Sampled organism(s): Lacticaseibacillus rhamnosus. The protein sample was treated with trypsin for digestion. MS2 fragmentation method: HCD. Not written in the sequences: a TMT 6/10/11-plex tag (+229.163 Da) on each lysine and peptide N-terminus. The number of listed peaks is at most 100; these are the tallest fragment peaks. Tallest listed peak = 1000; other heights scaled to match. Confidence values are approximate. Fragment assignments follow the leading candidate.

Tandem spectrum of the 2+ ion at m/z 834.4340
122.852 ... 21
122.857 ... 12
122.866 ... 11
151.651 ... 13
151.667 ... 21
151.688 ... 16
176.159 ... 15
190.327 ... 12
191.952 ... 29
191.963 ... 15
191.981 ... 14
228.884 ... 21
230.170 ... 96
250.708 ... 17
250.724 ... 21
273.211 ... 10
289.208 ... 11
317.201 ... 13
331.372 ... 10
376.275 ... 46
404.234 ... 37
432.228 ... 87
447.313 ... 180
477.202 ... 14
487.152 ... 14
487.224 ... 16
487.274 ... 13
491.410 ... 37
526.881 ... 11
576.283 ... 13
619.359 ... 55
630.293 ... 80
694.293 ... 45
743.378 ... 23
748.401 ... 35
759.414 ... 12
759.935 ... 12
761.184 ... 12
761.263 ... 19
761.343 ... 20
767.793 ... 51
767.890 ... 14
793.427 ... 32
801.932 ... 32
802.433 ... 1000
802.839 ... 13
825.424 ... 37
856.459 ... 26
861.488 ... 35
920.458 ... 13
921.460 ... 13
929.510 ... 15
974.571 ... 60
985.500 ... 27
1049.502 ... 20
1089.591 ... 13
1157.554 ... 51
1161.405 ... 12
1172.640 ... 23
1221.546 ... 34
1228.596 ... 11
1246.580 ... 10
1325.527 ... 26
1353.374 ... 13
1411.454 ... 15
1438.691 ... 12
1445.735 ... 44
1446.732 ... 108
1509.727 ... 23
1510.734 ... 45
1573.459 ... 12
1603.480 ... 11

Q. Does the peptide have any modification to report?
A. The answer is yes: oxidation on M3.

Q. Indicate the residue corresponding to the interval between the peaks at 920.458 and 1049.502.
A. Observed 129.044, residue mass 129.043, matched to glutamate (E).

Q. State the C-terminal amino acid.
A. It is lysine (K).

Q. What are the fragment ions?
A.
mz,ion
230.17,tag ion
289.21,a1
317.20,b1
376.28,y1
404.23,a2
432.23,b2
447.31,y2
619.36,y4
630.29,b4-CH4SO
694.29,b4
743.38,b5-CH4SO
748.40,y5
802.43,precursor-CH4SO²⁺
825.42,precursor-H2O²⁺
856.46,b6-CH4SO
861.49,y6
920.46,b6
921.46,b6 13C
974.57,y7
985.50,b7-CH4SO
1049.50,b7
1089.59,y8
1157.55,b9-CH4SO
1172.64,y9-CH4SO
1221.55,b9
1228.60,b10-CH4SO

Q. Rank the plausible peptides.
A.
1. SDM(+15.99)DIIEGDAK, probability 0.99

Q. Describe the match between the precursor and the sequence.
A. Error in ppm: +2.7 (calculated m/z 834.4318).

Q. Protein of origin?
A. Probable manganese-dependent inorganic pyrophosphatase (H0N82_04695, A0A853J2F6), residues 195 to 205; number of other genes with the same peptide: 1.

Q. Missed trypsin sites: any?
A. Missed cleavages: none.